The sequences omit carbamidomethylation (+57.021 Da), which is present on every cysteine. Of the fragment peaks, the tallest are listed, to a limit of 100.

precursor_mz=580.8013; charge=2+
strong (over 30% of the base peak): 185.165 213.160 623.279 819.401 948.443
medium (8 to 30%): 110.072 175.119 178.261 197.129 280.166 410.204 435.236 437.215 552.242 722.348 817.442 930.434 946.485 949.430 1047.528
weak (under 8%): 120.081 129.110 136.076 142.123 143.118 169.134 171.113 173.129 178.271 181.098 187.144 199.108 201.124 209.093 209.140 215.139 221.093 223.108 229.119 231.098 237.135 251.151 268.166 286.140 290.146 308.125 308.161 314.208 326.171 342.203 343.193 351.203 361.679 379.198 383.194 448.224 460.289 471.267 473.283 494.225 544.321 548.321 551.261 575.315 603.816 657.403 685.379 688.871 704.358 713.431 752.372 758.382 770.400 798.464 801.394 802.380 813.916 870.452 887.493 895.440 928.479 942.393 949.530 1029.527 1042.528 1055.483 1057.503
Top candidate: LVEPVADFDR, probability 0.99
PTMs: none
Calculated monoisotopic mass: 1159.5873 Da
Precursor error: +0.6 ppm
Protein match: Hypothetical conserved protein (RHE_CH03343, Q2K4Y0)
Order not shown by the fragments: L1-V2
Marked peaks: 120.081 -> imm F, 143.118 -> int. VA-CO, 169.134 -> int. PV-CO, 171.113 -> int. VA, 175.119 -> y1, 185.165 -> a2, 197.129 -> int. PV, 201.124 -> int. VE-CO, 213.160 -> b2, 229.119 -> int. VE, 268.166 -> int. PVA, 286.140 -> int. VAD, 290.146 -> y2, 308.161 -> int. VEP-H2O, 314.208 -> a3, 326.171 -> int. VEP, 342.203 -> b3, 361.679 -> y6++, 383.194 -> int. PVAD, 410.204 -> y7++, 437.215 -> y3, 552.242 -> y4, 623.279 -> y5, 722.348 -> y6, 801.394 -> y7-H2O, 802.380 -> y7-NH3, 819.401 -> y7, 930.434 -> y8-H2O, 948.443 -> y8

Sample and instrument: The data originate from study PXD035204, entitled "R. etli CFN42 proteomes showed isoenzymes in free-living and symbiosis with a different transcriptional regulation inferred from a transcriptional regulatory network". Biological source: Rhizobium etli CFN 42. Recorded for this sample: strain: CFN42; material: free-living cells; setting: free-living culture; time: 6 h growth; medium: minimal medium with ammonium chloride and succinate. Proteolysis was carried out with trypsin. Recorded with HCD fragmentation (instrument: LTQ).